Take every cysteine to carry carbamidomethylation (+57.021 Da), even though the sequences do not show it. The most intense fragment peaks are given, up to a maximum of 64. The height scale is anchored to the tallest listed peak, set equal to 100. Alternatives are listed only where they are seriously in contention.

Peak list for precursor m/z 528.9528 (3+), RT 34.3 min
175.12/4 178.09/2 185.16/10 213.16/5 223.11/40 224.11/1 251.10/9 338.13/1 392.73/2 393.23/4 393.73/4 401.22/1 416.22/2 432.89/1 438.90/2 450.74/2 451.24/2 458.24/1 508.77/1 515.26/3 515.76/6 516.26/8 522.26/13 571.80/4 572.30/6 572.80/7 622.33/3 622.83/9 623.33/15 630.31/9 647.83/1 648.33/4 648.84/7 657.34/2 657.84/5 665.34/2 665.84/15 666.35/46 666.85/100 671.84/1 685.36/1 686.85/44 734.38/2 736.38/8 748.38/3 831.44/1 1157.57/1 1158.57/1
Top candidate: IVLDQTGIDRNNAR [99%]
Modified residues: none
Formula: C65H113N23O23
Theoretical neutral mass: 1583.8380 Da
Mass error: -0.9 ppm
Intensity explained: 19%
Bond coverage: 6 of 13
From protein: Peptidase M11 gametolysin domain-containing protein (CHLRE_06g278165v5, A0A2K3DP12)
Taxon: Chlamydomonas reinhardtii
Precursor neutral mass: 1583.837 Da
Order not shown by the fragments: D4-Q5, G7-A13
Labelled peaks: y1 at 175.12, y8^2 at 458.24, y9^2 at 508.77, y11^2 at 630.31, y12^2 at 686.85, y13^2 at 736.38, b2 at 213.16, a2 at 185.16

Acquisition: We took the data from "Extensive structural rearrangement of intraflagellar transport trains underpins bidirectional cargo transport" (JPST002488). The sample was sourced from Chlamydomonas reinhardtii. Sample conditions: strain: CC-4422 (dhc1b-3, mt+); genotype: dhc1b-3 temperature-sensitive dynein-2 heavy chain mutant; material: cilia; treatment: 34 °C for 10 hours, in situ DSSO cross-linking; medium: Tris-acetate-phosphate (TAP); extract: DSSO cross-linked peptides, size exclusion chromatography fraction; fraction: SEC B12. The digesting enzyme was trypsin. Instrument used: Orbitrap Eclipse.